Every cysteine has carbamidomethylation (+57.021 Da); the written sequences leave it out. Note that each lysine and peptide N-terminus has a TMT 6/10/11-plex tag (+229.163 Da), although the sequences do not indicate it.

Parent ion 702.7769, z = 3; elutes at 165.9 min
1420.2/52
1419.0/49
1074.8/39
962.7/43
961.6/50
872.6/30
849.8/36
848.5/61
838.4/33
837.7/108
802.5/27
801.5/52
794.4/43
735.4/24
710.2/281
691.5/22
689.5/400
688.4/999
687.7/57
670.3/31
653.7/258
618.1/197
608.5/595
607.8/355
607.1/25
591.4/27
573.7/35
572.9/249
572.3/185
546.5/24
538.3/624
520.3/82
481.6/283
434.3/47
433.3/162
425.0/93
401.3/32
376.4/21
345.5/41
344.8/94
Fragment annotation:
- 376.4: y1 +K
- 433.3: y2 +G
- 520.3: y3 +S
- 591.4: y4 +A
- 688.4: y5 +P
- 344.8: y5 2+
- 801.5: y6 +L
- 401.3: y6 2+
- 872.6: y7 +A
- 735.4: b5
- 848.5: b6 +I
- 425.0: b6 2+
- 961.6: b7 +L
- 481.6: b7 2+
- 1074.8: b8 +L
- 538.3: b8 2+
- 618.1: b9 2+ +C
- 653.7: b10 2+ +A
- 1419.0: b11 +L
- 710.2: b11 2+
- 837.7: b14 2+ +PAS
- 670.3: y5-H2O
- 434.3: y2 isotope
- 689.5: y5 isotope
- 802.5: y6 isotope
- 1420.2: b11 isotope
Match: PVIPVILLCALPASGK
Estimated probability: 0.99
PTMs: only the fixed ones
Molecular formula: C93[13C]8H174N20[15N]2O23S
Theoretical neutral mass: 2105.3052 Da
Backbone bonds with an ion: 11 of 15
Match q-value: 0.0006
From protein: Uncharacterized protein (PAPYR_6440, A0ABQ8UF94)
Precursor neutral mass: 2105.309 Da
Order not shown by the fragments: P1-V5

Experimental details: The sample analysed here came from Paratrimastix pyriformis. Sample details: material: cells; tmt channels: differential centrifugation subcellular fractions (LOPIT). Cleavage enzyme: trypsin. MS2 spectra: CID, acquired on Orbitrap Fusion. MS2 resolution: low (0.5 m/z tolerance).